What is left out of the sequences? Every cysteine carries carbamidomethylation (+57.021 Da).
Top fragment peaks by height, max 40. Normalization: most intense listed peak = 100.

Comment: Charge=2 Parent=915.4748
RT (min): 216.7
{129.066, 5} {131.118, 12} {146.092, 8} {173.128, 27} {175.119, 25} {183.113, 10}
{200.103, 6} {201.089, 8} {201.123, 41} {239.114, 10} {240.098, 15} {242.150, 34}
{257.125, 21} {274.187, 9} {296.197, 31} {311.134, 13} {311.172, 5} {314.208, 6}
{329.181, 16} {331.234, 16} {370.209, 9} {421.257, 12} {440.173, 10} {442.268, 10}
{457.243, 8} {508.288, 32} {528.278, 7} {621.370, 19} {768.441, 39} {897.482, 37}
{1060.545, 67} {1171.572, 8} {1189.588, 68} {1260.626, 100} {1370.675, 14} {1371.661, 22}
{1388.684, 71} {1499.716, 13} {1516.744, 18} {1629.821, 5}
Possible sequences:
1) ISLQQAEYEFLSFVR: 99%
Theoretical neutral mass: 1828.9359 Da | Backbone bonds with an ion: 13 of 14 | Species: Taeniopygia guttata | Order not shown by the fragments: I1-S2
Fragment matches: 1260.63: y10 | 1388.68: y11 | 1189.59: y9 | 1060.55: y8 | 201.12: b2 | 768.44: y6 | 897.48: y7 | 242.15: int(LQ) | 508.29: y4 | 296.20: b3-H2O | 173.13: a2 | 175.12: y1 | 1371.66: y11-NH3 | 257.13: int(QQ) | 621.37: y5 | 1516.74: y12 | 329.18: int(SLQ) | 1370.68: y11-H2O | 1499.72: y12-NH3 | 421.26: y3 | 442.27: b4 | 183.11: b2-H2O | 274.19: y2 | 370.21: int(LQQ) | 457.24: int(SLQQ) | 1171.57: y9-H2O | 201.09: int(AE) | 200.10: int(QA) | 314.21: b3 | 311.17: int(SLQ-H2O) | 1629.82: y13

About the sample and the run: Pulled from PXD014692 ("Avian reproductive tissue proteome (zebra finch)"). The sample was taken from Taeniopygia guttata. Sample details: run type: fraction series; extract: RIPA buffer protein extract, SDS-PAGE in-gel tryptic digest. The peptides result from digestion with trypsin. Instrument: Q Exactive; fragmentation: HCD.